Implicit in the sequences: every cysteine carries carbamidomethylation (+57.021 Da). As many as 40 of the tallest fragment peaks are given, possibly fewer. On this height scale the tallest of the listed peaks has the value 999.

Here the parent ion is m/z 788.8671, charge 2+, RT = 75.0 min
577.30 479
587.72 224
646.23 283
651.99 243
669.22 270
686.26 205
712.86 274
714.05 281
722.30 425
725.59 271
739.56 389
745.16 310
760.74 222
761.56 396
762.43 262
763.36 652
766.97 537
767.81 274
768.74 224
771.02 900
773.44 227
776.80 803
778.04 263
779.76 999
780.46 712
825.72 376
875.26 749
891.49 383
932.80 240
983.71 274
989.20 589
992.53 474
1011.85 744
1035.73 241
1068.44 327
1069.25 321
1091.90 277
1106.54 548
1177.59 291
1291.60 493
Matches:
* VWNANTQWCLER (99%)
Formula: C69H101N21O20S
Monoisotopic mass: 1575.7252 Da
Matched intensity: 32%
Protein's organism: Homo sapiens
Peptide ends: one end was not made by the enzyme
Ions assigned: 577.30 y4; 646.23 y10++; 686.26 b6; 739.56 y11++; 763.36 y5; 779.76 parent-H2O++; 891.49 y6; 992.53 y7; 1106.54 y8; 1177.59 y9; 1291.60 y10

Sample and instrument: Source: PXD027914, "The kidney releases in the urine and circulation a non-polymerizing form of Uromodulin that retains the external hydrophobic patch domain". Organism: Homo sapiens. Conditions of this sample: method: Orbitrap Fusion Lumos, trypsin digest, CID. Enzyme: trypsin. For these spectra the fragmentation method was CID. Fragment m/z values are accurate only to about 0.5.